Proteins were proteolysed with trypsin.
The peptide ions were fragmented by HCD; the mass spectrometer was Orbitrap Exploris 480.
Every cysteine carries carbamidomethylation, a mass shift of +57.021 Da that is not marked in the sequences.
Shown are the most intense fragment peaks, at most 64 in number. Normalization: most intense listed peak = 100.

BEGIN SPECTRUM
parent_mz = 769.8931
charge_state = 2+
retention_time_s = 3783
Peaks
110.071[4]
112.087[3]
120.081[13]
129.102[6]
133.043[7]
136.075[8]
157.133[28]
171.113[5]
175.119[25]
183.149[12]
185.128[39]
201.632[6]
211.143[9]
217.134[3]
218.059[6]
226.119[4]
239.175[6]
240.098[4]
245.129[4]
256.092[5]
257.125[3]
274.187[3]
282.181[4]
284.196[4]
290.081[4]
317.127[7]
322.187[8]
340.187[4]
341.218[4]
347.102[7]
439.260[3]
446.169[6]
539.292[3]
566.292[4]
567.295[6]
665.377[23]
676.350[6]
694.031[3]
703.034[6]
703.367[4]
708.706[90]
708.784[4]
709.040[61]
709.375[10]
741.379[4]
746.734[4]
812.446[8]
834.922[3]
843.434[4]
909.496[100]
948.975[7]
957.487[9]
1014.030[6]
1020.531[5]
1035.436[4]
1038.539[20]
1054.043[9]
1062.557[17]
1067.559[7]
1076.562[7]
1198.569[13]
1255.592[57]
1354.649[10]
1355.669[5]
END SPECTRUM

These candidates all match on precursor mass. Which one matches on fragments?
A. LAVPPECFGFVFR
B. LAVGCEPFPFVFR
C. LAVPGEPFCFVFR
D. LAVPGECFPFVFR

Answer: B

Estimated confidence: firm
Annotation: 112.087 = immonium R-NH3, 120.081 = immonium F, 133.043 = immonium C(cam), 157.133 = a2, 171.113 = internal AV, 175.119 = y1, 185.128 = b2, 217.134 = internal PF-CO, 218.059 = internal GC, 245.129 = internal PF, 284.196 = b3, 290.081 = internal CE, 317.127 = internal VGC, 322.187 = y2, 341.218 = b4, 347.102 = internal GCE, 446.169 = internal VGCE, 665.377 = y5, 812.446 = y6, 909.496 = y7, 1020.531 = y8-H2O, 1038.539 = y8, 1198.569 = y9, 1255.592 = y10, 1354.649 = y11